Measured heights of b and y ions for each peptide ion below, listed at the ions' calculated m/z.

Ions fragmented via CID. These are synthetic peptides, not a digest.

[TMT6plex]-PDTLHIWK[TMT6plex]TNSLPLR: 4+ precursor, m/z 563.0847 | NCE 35
[175.119,2] <y1>;
[385.256,4] <y3>;
[386.578,1] <y8+++>;
[397.224,43] <b5++>;
[442.250,11] <b2>;
[453.766,6] <b6++>;
[483.959,8] <b8+++>;
[486.299,4] <y10+++>;
[498.340,2] <y4>;
[517.641,15] <b9+++>;
[531.986,22] <y11+++>;
[543.298,6] <b3>;
[546.806,5] <b7++>;
[555.656,2] <b10+++>;
[579.364,12] <y8++>;
[585.372,13] <y5>;
[603.363,17] <y13+++>;
[622.361,4] <b12+++>;
[641.705,1] <y14+++>;
[656.382,32] <b4>;
[672.404,100] <y9++>;
[692.407,6] <b14+++>;
[699.415,10] <y6>;
[728.945,59] <y10++>;
[793.441,10] <b5>;
[797.475,8] <y11++>;
[800.462,7] <y7>

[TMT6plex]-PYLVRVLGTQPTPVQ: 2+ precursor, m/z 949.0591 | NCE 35
[343.198,11] <y3>;
[490.286,4] <b2>;
[541.298,17] <y5>;
[603.370,6] <b3>;
[614.884,4] <b9++>;
[647.878,2] <y12++>;
[669.357,3] <y6>;
[678.914,17] <b10++>;
[702.439,7] <b4>;
[704.420,1] <y13++>;
[727.440,6] <b11++>;
[770.404,6] <y7>;
[777.964,47] <b12++>;
[785.951,2] <y14++>;
[826.490,6] <b13++>;
[827.426,10] <y8>;
[858.540,8] <b5>;
[876.024,100] <b14++>;
[957.608,3] <b6>;
[1039.578,1] <y10>;
[1070.692,31] <b7>;
[1127.714,11] <b8>;
[1195.679,9] <y11>;
[1228.761,17] <b9>;
[1294.748,6] <y12>;
[1356.820,38] <b10>;
[1407.832,3] <y13>;
[1554.921,28] <b12>;
[1570.895,2] <y14>;
[1751.042,1] <b14>

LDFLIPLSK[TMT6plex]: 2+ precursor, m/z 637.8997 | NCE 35
[376.276,6] <y1>;
[463.308,2] <y2>;
[489.271,12] <b4>;
[523.844,2] <y7++>;
[581.358,9] <y8++>;
[602.355,74] <b5>;
[673.445,100] <y4>;
[786.529,3] <y5>;
[812.492,1] <b7>;
[899.524,4] <b8>

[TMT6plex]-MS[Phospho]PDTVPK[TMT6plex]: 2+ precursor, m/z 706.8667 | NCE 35
[361.211,5] <b1>;
[376.276,14] <y1>;
[443.266,2] <y6++>;
[473.328,76] <y2>;
[526.765,2] <y7++>;
[528.209,26] <b2>;
[572.397,10] <y3>;
[625.262,5] <b3>;
[673.445,54] <y4>;
[740.289,32] <b4>;
[788.472,2] <y5>;
[841.336,3] <b5>;
[885.524,100] <y6>;
[940.405,4] <b6>;
[1037.458,4] <b7>;
[1052.523,2] <y7>

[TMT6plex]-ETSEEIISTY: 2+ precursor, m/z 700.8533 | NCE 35
[283.129,12] <y2>;
[359.213,3] <b1>;
[370.161,32] <y3>;
[460.260,12] <b2>;
[483.245,15] <y4>;
[547.292,9] <b3>;
[596.329,24] <y5>;
[676.335,6] <b4>;
[805.378,9] <b5>;
[854.414,3] <y7>;
[918.462,35] <b6>;
[1031.546,100] <b7>;
[1118.578,26] <b8>

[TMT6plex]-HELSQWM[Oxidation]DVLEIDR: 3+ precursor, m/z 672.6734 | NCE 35
[248.639,4] <b2++>;
[290.146,9] <y2>;
[305.182,6] <b3++>;
[348.698,3] <b4++>;
[367.229,5] <b1>;
[403.230,26] <y3>;
[412.727,15] <b5++>;
[496.272,9] <b2>;
[503.747,9] <y8++>;
[505.766,25] <b6++>;
[532.273,38] <y4>;
[579.284,48] <b7++>;
[596.787,33] <y9++>;
[609.356,20] <b3>;
[636.798,100] <b8++>;
[645.357,94] <y5>;
[660.816,14] <y10++>;
[686.332,43] <b9++>;
[696.388,13] <b4>;
[704.332,7] <y11++>;
[742.874,26] <b10++>;
[744.425,19] <y6>;
[760.874,2] <y12++>;
[807.395,35] <b11++>;
[824.446,38] <b5>;
[825.396,15] <y13++>;
[859.452,42] <y7>;
[863.937,12] <b12++>;
[921.451,7] <b13++>;
[1006.487,23] <y8>;
[1010.526,9] <b6>;
[1192.567,10] <y9>

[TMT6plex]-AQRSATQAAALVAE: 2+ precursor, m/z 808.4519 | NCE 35
[486.775,2] <b7++>;
[522.293,3] <b8++>;
[557.812,15] <b9++>;
[585.367,4] <b3>;
[593.331,62] <b10++>;
[594.323,10] <y12++>;
[644.361,3] <y7>;
[649.873,100] <b11++>;
[699.407,89] <b12++>;
[734.925,49] <b13++>;
[743.436,3] <b5>;
[772.420,1] <y8>;
[844.484,1] <b6>;
[972.542,2] <b7>;
[1043.579,2] <b8>;
[1114.617,3] <b9>;
[1185.654,4] <b10>;
[1298.738,3] <b11>

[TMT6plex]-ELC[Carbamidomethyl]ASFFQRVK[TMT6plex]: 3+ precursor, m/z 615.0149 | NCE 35
[359.213,37] <b1>;
[376.276,70] <y1>;
[380.256,4] <y4++>;
[453.790,11] <y5++>;
[472.297,22] <b2>;
[475.344,70] <y2>;
[527.324,7] <y6++>;
[570.840,15] <y7++>;
[606.359,15] <y8++>;
[631.445,4] <y3>;
[632.328,19] <b3>;
[684.850,52] <b9++>;
[686.374,63] <y9++>;
[703.365,22] <b4>;
[734.384,33] <b10++>;
[742.916,100] <y10++>;
[790.397,48] <b5>;
[906.572,7] <y5>;
[937.465,44] <b6>;
[1084.533,15] <b7>;
[1140.673,7] <y7>;
[1211.710,4] <y8>;
[1212.592,7] <b8>

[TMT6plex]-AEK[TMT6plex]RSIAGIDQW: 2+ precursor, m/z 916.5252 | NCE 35
[430.250,2] <b2>;
[572.366,1] <b6++>;
[607.885,3] <b7++>;
[636.395,3] <b8++>;
[692.937,4] <b9++>;
[701.904,8] <y10++>;
[750.451,100] <b10++>;
[802.409,1] <y7>;
[814.480,10] <b11++>;
[889.441,1] <y8>;
[1143.725,1] <b6>;
[1214.762,1] <b7>;
[1402.800,1] <y10>

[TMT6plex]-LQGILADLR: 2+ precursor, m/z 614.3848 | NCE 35
[175.119,2] <y1>;
[288.203,90] <y2>;
[343.254,6] <b1>;
[471.313,7] <b2>;
[528.334,5] <b3>;
[587.351,2] <y5>;
[641.418,12] <b4>;
[754.502,9] <b5>;
[757.457,5] <y7>;
[825.540,7] <b6>;
[885.515,6] <y8>;
[940.567,100] <b7>;
[1053.651,4] <b8>

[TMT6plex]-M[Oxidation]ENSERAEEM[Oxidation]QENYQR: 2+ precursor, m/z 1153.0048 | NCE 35
[900.384,25] <y14++>;
[920.388,25] <b13++>;
[984.420,25] <y7>;
[1113.463,100] <y8>;
[1321.589,25] <b9>